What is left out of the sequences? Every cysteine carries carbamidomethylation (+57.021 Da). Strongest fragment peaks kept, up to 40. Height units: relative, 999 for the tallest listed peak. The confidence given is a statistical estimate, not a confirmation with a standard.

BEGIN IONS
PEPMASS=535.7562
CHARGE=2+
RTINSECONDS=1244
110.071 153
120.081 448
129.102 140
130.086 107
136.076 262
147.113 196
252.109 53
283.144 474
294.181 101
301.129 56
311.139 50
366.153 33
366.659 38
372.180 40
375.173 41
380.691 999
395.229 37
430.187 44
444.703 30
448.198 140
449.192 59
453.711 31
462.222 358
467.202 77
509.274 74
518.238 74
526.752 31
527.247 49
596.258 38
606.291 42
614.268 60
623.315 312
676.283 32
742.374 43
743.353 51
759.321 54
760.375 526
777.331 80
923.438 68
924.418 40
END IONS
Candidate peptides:
- FYHNNTFK - very strong
Modifications: none; Calculated mass: 1069.4981 Da; Error: -0.3 ppm; Matched intensity: 92%; Backbone bonds with an ion: 7 of 7; Observed mass: 1069.498 Da
Fragment annotation: 147.113: y1, 294.181: y2, 395.229: y3, 509.274: y4, 623.315: y5, 760.375: y6, 380.691: y6^2, 923.438: y7, 462.222: y7^2, 311.139: b2, 448.198: b3, 676.283: b5, 777.331: b6, 129.102: y1-18, 130.086: y1-17, 606.291: y5-17, 743.353: y6-17, 372.180: y6-17^2, 453.711: y7-17^2, 430.187: b3-18, 759.321: b6-18, 283.144: a2, 526.752: parent-18^2, 527.247: parent-17^2, 252.109: HN internal, 301.129: YH internal, 366.153: HNN internal, 467.202: HNNT internal, 110.071: imm H, 120.081: imm F, 136.076: imm Y

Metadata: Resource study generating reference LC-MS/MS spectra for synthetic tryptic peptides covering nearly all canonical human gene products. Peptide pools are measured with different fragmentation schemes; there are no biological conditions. Recorded for this sample: run type: standard. The fragments were produced by HCD. The sample consists of synthetic peptides.